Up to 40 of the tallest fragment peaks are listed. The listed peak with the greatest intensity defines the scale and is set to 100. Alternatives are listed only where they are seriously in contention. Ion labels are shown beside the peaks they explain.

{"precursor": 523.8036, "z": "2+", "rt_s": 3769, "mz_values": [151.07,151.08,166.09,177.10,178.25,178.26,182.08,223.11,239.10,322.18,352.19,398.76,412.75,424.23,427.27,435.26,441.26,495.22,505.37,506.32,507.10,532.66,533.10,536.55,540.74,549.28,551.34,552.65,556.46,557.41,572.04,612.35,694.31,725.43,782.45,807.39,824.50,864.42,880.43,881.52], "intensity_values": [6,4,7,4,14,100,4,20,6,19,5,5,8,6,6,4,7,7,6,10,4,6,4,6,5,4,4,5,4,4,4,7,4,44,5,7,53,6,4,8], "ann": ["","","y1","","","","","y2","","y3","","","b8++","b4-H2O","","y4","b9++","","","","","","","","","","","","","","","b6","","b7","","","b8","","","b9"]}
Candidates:
1. GVREGLIVGF: highly likely
Modified residues: none; Error: +0.6 ppm; Explained intensity: 42%; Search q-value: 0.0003; Taxon: Homo sapiens

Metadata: This one is from Homo sapiens. No enzymatic digestion preceded the measurement of these peptides. The peptide ions were fragmented by CID; the mass spectrometer was Orbitrap Fusion Lumos.